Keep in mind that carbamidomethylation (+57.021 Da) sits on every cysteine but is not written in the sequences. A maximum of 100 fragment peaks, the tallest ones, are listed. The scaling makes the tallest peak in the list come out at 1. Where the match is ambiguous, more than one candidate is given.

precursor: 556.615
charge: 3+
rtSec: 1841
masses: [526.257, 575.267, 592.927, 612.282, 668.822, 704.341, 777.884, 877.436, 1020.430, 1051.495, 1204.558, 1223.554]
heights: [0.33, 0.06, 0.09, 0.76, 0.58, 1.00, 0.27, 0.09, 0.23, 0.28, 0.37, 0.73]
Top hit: IFALGDSSSLRDSN[Deamidated]GK
Estimated confidence: 80%
Matched peaks:
526.257 → y10²⁺
612.282 → y12²⁺
668.822 → y13²⁺
704.341 → y14²⁺
777.884 → y15²⁺
877.436 → y8
1051.495 → y10
1223.554 → y12

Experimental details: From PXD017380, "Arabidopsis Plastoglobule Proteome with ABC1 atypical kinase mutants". Sample: Arabidopsis thaliana. Sample details: strain: Col-0; time: 2.5 weeks growth; medium: soil, 16 hour photoperiod. Digested with trypsin. The measurements were made on Q Exactive.